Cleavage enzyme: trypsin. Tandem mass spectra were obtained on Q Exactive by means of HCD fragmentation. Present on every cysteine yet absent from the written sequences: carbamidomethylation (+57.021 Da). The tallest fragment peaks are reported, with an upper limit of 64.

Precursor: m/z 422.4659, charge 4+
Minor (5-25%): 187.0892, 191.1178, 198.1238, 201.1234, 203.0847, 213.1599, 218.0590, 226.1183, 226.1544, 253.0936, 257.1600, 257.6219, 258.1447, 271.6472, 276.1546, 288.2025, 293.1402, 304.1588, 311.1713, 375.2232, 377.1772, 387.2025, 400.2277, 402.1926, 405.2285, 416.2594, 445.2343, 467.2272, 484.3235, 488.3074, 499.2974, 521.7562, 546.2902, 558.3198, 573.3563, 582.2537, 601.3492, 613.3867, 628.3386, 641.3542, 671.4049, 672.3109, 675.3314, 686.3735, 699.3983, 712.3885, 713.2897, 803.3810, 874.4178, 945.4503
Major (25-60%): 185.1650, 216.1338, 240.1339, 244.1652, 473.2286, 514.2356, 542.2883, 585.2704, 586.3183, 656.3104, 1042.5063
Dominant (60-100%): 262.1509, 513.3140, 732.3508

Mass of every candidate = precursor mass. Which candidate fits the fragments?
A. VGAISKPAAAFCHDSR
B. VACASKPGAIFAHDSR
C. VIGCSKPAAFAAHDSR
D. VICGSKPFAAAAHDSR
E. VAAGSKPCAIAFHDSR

C, that is, VIGCSKPAAFAAHDSR.

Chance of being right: 0.99
Peak identities:
- y2, 262.1509
- a2, 185.1650
- y6, 656.3104
- y5, 585.2704
- y10, 1042.5063
- y4, 514.2356
- internal-PAA, 240.1339
- y9^2+, 473.2286
- y8, 874.4178
- y7, 803.3810
- y3, 377.1772
- y4^2+, 257.6219
- y9, 945.4503
- y10^2+, 521.7562
- b2, 213.1599
- y7^2+, 402.1926
- y5^2+, 293.1402
- internal-PAAF, 387.2025